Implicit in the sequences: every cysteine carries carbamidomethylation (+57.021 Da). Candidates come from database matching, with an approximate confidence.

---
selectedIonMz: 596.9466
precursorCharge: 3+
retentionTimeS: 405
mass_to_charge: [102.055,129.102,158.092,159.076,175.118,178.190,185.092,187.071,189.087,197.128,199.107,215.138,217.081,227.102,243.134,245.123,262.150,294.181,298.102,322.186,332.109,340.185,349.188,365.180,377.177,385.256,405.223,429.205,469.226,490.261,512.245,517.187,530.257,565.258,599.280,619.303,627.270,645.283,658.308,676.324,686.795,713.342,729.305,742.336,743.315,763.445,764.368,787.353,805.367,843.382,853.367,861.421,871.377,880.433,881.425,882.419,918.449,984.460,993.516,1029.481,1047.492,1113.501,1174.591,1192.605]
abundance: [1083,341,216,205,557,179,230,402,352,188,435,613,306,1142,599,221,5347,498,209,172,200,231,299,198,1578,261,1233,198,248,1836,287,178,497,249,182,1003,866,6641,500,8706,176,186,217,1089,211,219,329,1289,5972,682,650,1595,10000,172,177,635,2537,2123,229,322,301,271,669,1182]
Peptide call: KGEGGTDPELEGELDSR (confidence 99%)
Formula: C72H117N21O32 | Calculated monoisotopic mass: 1787.8174 Da | Backbone bonds with an ion: 12 of 16 | Neutral mass: 1787.818 Da | Order taken from the database: K1-G5
Fragment annotation:
102.055,Imm-E
158.092,y1-17
159.076,internal-GT
175.118,y1
187.071,internal-GE
189.087,internal-TD-28
199.107,internal-PE-28
215.138,internal-EL-28
217.081,internal-TD
227.102,internal-PE
243.134,internal-EL
245.123,y2-17
262.150,y2
340.185,internal-PEL
377.177,y3
429.205,b5
469.226,internal-PELE
490.261,y4
512.245,b6-18
530.257,b6
619.303,y5
627.270,b7-18
645.283,b7
658.308,y6-18
676.324,y6
742.336,b8
787.353,y7-18
805.367,y7
843.382,a9
853.367,b9-18
871.377,b9
918.449,y8
984.460,b10
1029.481,y9-18
1047.492,y9
1113.501,b11

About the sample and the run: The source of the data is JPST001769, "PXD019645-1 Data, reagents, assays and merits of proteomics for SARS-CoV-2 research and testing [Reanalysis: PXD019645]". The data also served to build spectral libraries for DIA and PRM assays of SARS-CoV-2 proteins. The protease here was trypsin. Measured on Orbitrap Fusion Lumos.